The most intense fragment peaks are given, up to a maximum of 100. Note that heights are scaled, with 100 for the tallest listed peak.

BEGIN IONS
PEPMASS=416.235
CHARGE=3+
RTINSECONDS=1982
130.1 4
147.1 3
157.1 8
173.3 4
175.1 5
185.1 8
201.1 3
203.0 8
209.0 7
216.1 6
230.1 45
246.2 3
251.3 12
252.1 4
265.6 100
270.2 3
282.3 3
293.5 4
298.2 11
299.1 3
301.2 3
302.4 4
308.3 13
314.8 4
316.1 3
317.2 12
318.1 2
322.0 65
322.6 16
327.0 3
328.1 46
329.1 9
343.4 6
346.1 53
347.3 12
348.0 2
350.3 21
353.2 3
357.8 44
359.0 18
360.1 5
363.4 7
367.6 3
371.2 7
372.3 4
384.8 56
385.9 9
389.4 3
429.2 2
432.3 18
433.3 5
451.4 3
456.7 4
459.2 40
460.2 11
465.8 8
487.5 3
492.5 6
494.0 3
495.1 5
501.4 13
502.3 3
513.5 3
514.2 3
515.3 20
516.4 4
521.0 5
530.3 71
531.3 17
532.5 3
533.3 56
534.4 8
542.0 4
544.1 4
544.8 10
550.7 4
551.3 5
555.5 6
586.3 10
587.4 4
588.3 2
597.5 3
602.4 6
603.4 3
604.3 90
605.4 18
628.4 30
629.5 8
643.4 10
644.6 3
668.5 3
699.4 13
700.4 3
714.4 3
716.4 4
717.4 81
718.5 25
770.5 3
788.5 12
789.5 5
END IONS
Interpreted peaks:
- 147.1: y1
- 246.2: y2
- 317.2: y3
- 432.3: y4
- 533.3: y5
- 604.3: y6
- 717.4: y7
- 788.5: y8
- 209.0: b2
- 346.1: b3
- 459.2: b4
- 230.1: b4^2
- 530.3: b5
- 265.6: b5^2
- 643.4: b6
- 322.0: b6^2
- 714.4: b7
- 357.8: b7^2
- 465.8: b9^2
- 501.4: b10^2
- 515.3: y5-H2O
- 586.3: y6-H2O
- 699.4: y7-H2O
- 350.3: y7-H2O^2
- 328.1: b3-H2O
- 433.3: y4 iso1
- 460.2: b4 iso1
- 531.3: b5 iso1
- 534.4: y5 iso1
- 587.4: y6-H2O iso1
- 605.4: y6 iso1
- 644.6: b6 iso1
- 718.5: y7 iso1
- 789.5: y8 iso1
Peptide: HAHIALATN[Deamidated]AVK - near certain
Explained intensity: 69%
Cleavages seen: 10 of 11
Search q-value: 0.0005
Species: Mesomycoplasma hyopneumoniae
Order taken from the database: H1-A2

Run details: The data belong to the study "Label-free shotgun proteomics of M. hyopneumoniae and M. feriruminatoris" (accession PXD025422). Species in the dataset: Mesomycoplasma hyopneumoniae 232 and Mycoplasma feriruminatoris. Sample details: strain: 232; material: cells; medium: Hayflick medium without glucose with 0.5% sodium pyruvate; time: 48 h growth. The protein sample was treated with trypsin for digestion. The fragmentation method was CID, and the measurements were made on LTQ Orbitrap Velos. Fragments were measured at unit resolution, so match them within 0.5 m/z.